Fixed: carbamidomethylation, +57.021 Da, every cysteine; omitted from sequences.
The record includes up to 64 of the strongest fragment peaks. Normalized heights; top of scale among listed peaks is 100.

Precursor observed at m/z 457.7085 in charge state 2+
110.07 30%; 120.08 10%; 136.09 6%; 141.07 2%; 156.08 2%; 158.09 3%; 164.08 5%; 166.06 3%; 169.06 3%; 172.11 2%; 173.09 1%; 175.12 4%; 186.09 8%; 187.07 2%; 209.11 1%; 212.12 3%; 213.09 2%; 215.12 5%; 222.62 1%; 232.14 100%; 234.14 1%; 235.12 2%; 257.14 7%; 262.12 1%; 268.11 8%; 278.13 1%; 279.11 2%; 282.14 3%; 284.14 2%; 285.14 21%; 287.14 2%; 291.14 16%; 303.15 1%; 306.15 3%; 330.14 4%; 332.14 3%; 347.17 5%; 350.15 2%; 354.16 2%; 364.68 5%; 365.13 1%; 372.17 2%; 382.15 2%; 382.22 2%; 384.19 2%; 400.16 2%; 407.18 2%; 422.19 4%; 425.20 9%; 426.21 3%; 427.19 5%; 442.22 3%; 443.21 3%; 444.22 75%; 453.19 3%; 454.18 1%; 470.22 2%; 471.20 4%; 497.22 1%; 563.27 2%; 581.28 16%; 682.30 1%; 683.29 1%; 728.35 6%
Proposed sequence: AN[+0.9840]FHPDGR (probable, 90%)
Chemical formula: C39H55N13O13
Calculated monoisotopic mass: 913.4042 Da
Intensity explained: 80%
Bonds covered: 7 of 7
Species: Homo sapiens
Neutral mass: 913.402 Da
Assignments:
m/z 110.07: Imm-H
m/z 120.08: Imm-F
m/z 158.09: y1-NH3
m/z 169.06: b2-H2O
m/z 175.12: y1
m/z 187.07: b2
m/z 213.09: internal-PD
m/z 215.12: y2-NH3
m/z 222.62: y4^2+
m/z 232.14: y2
m/z 235.12: internal-HP
m/z 257.14: internal-FH-CO
m/z 282.14: y5-H2O^2+
m/z 285.14: internal-FH
m/z 291.14: y5^2+
m/z 306.15: a3
m/z 330.14: y3-NH3
m/z 347.17: y3
m/z 350.15: internal-HPD
m/z 364.68: y6^2+
m/z 400.16: internal-N[+0.9840]FH
m/z 422.19: y7^2+
m/z 427.19: y4-NH3
m/z 443.21: a4
m/z 444.22: y4
m/z 453.19: b4-H2O
m/z 454.18: b4-NH3
m/z 471.20: b4
m/z 497.22: internal-N[+0.9840]FHP
m/z 563.27: y5-H2O
m/z 581.28: y5
m/z 683.29: b6
m/z 728.35: y6

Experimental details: Derived from Homo sapiens. Fragmented using HCD.